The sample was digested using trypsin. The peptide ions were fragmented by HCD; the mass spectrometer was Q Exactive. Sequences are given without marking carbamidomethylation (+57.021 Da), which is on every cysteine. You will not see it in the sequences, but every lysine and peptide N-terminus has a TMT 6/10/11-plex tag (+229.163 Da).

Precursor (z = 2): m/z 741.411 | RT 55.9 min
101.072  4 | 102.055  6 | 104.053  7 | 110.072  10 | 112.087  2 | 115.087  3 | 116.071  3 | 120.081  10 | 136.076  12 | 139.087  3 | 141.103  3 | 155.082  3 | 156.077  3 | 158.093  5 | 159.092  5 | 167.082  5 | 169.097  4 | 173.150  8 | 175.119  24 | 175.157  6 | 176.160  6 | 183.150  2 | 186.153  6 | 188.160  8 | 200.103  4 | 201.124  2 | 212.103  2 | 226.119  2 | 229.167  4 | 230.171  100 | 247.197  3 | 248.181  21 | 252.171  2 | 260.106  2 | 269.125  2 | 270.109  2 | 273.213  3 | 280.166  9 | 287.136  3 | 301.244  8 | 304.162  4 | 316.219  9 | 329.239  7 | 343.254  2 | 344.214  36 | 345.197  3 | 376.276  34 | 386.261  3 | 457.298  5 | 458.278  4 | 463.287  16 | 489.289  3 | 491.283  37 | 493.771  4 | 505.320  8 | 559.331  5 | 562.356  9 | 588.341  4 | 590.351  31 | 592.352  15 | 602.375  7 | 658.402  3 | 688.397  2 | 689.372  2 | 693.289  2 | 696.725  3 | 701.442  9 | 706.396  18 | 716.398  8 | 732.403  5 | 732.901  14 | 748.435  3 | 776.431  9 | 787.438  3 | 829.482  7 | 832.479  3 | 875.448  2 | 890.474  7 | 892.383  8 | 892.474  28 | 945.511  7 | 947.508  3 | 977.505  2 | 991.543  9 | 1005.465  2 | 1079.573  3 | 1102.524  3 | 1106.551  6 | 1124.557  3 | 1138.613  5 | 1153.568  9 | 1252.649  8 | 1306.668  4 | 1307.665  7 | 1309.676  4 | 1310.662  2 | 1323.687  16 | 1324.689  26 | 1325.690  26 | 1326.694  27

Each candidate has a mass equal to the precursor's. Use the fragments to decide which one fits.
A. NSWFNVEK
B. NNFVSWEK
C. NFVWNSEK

Candidate C: NFVWNSEK. How many b and y ions match? 6 for A, 6 for B and 14 for C.

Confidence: confident, 99%
Ion assignments: 102.06: imm E; 120.08: imm F; 159.09: imm W; 230.17: cleaved tag; 316.22: a1; 344.21: b1; 376.28: y1; 463.29: a2; 491.28: b2; 505.32: y2; 562.36: a3; 590.35: b3; 592.35: y3; 689.37: y4-17; 706.40: y4; 732.40: precursor-18^2; 732.90: precursor-17^2; 748.44: a4; 776.43: b4; 875.45: y5-17; 890.47: b5; 892.47: y5; 977.51: b6; 991.54: y6; 1106.55: b7; 1138.61: y7